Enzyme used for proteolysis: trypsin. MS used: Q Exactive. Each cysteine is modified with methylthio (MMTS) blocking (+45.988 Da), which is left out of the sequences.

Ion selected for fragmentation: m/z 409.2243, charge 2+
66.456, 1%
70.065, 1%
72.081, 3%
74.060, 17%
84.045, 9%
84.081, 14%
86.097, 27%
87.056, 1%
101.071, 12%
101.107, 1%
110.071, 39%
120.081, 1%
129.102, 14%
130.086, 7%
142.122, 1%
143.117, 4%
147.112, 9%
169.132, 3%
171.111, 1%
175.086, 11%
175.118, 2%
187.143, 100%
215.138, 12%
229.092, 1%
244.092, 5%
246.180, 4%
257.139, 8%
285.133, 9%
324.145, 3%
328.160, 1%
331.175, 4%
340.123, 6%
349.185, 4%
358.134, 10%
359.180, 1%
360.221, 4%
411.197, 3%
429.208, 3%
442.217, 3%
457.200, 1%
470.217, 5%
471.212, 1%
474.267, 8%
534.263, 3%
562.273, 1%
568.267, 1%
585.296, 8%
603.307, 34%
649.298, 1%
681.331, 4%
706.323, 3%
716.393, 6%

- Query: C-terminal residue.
  Lysine, K.

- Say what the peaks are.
  147.112 y1; 246.180 y2; 360.221 y3; 474.267 y4; 603.307 y5; 716.393 y6; 215.138 b2; 129.102 y1-H2O; 130.086 y1-NH3; 585.296 y5-H2O; 74.060 a1; 187.143 a2; 229.092 internal NN; 244.092 internal EN; 328.160 internal NNV; 340.123 internal ENN-H2O; 358.134 internal ENN; 457.200 internal ENNV; 72.081 imm V; 84.045 imm E-H2O; 84.081 imm K-NH3; 86.097 imm L/I; 87.056 imm N; 101.107 imm K

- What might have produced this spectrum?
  {"TLENNVK": "near certain"}

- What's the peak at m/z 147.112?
  m/z 147.112 is due to y1, that is, the last residue (K), charge 1+.